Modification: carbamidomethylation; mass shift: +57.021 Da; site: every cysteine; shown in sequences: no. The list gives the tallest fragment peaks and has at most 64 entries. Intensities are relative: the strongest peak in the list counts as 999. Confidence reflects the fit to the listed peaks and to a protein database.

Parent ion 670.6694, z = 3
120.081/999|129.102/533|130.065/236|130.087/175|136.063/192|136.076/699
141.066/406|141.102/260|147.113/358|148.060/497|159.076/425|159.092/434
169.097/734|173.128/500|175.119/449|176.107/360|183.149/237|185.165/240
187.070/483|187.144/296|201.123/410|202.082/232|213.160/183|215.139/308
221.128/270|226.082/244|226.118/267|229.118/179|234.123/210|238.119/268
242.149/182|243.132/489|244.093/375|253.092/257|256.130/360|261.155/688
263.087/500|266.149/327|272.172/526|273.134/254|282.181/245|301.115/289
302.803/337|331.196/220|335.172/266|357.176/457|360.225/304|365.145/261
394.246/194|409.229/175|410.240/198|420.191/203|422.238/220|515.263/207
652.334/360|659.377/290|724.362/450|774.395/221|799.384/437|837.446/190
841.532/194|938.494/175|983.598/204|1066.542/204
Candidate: ADNFSPALQGATLSNYVNK, firm
Chemical formula: C88H136N24O30
From protein: Protease (degQ, B4EXL6)
Species: Proteus mirabilis
Observed mass: 2008.986 Da
Order not shown by the fragments: A1-D2, F4-A11, S14-Y16
Peak assignments: 120.081 [imm F] | 129.102 [y1-H2O] | 130.087 [y1-NH3] | 136.076 [imm Y] | 147.113 [y1] | 159.076 [a2] | 187.070 [b2] | 238.119 [internal SPA-H2O] | 256.130 [internal SPA] | 261.155 [y2] | 282.181 [internal PAL] | 301.115 [b3] | 360.225 [y3] | 365.145 [internal SNY] | 410.240 [internal PALQ] | 724.362 [y6] | 837.446 [y7] | 938.494 [y8]

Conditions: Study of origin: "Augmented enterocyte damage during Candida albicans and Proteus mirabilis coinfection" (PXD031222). Organisms in this study: Candida albicans and Proteus mirabilis HI4320. The sample: strain: HI4320; medium: KBM cell culture medium; treatment: none (unconditioned medium); time: 5 h. The enzyme used for digestion was trypsin. Source instrument: Q Exactive HF.